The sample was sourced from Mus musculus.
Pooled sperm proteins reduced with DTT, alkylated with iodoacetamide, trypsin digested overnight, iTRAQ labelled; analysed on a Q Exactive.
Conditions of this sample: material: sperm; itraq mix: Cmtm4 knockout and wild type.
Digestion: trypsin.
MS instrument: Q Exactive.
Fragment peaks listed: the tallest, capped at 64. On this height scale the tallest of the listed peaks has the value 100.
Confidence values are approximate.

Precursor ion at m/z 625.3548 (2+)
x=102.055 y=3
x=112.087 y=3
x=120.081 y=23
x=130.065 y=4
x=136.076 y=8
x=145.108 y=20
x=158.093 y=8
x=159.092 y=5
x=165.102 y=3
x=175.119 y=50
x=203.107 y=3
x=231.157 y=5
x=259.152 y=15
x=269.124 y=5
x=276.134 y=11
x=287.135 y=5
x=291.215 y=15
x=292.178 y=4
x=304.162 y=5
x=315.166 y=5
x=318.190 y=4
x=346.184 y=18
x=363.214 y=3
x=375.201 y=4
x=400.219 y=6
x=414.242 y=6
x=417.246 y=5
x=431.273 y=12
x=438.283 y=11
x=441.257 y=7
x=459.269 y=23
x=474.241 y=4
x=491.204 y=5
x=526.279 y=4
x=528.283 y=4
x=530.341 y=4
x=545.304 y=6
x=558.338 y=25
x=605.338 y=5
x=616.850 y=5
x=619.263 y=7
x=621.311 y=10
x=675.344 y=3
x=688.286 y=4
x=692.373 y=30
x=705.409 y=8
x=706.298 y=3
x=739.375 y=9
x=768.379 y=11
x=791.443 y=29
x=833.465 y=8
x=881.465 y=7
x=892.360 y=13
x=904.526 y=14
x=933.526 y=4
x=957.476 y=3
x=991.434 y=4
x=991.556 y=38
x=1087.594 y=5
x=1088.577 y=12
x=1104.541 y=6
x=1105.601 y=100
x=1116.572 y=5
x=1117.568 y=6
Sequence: (itraq4)-NSLVFQLER (very strong)
PTMs: an iTRAQ 4-plex tag on the N-terminus | Elemental formula: C53[13C]3H92N15[15N]O16 | Precursor mass error: +0.2 ppm | Explained intensity: 57% | Bond coverage: 8 of 8 | Source protein: Golgin subfamily A member 5 (Golga5, Q9QYE6) | Residues: 611-619 | Organism: Mus musculus | Residues the ladder does not order: none
Ions assigned:
- 102.055: E immonium
- 112.087: R-NH3 immonium
- 120.081: F immonium
- 145.108: intact tag
- 158.093: y1-NH3+
- 175.119: y1+
- 231.157: a1+
- 259.152: b1+
- 276.134: internal-FQ
- 287.135: y2-NH3+
- 304.162: y2+
- 318.190: a2+
- 346.184: b2+
- 375.201: internal-VFQ
- 400.219: y3-NH3+
- 417.246: y3+
- 431.273: a3+
- 441.257: b3-H2O+
- 459.269: b3+
- 528.283: y4-NH3+
- 530.341: a4+
- 545.304: y4+
- 558.338: b4+
- 675.344: y5-NH3+
- 692.373: y5+
- 705.409: b5+
- 791.443: y6+
- 833.465: b6+
- 904.526: y7+
- 991.556: y8+